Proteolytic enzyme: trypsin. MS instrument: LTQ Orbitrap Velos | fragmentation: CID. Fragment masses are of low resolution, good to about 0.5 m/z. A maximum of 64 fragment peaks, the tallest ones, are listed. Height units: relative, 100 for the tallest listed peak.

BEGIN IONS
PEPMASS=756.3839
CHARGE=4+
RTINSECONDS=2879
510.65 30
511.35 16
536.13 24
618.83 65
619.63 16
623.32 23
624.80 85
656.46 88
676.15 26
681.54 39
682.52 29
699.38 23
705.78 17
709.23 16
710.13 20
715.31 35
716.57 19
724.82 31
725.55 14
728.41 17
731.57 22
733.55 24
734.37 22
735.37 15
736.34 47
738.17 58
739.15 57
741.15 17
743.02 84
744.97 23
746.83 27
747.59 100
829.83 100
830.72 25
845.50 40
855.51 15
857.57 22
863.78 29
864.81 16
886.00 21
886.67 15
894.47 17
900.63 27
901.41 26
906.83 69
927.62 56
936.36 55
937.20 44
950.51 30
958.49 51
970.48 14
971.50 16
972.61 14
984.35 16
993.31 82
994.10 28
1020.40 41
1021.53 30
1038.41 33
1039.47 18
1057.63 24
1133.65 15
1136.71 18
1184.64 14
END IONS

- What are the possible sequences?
  1. RLQEQLSESIKPTM(+15.99)ITIGTEQSTEMR	very high

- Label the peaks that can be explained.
  y4 at 536.13, y5 at 623.32, b16^3 at 624.80, b18^3 at 681.54, b19^3 at 715.31, b14^2 or b22^3 at 829.83, b7 at 855.51, b15^2 at 886.00, b24^3 at 906.83, b16^2 at 936.36, b17^2 at 993.31, y18^2 at 1020.40, y9 at 1038.41, y9 iso1 at 1039.47, b20^2 at 1136.71, b10 or y21^2 at 1184.64

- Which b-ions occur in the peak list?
  b7, b15, b16, b17, b18, b19, b20 and b24.

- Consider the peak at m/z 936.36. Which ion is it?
  m/z 936.36 is assigned as b16^2, that is, the first 16 residues (RLQEQLSESIKPTMIT), charge 2+.

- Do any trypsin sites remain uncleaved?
  The number of missed sites is 1: after R1.

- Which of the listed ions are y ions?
  y4, y5, y9 and y18.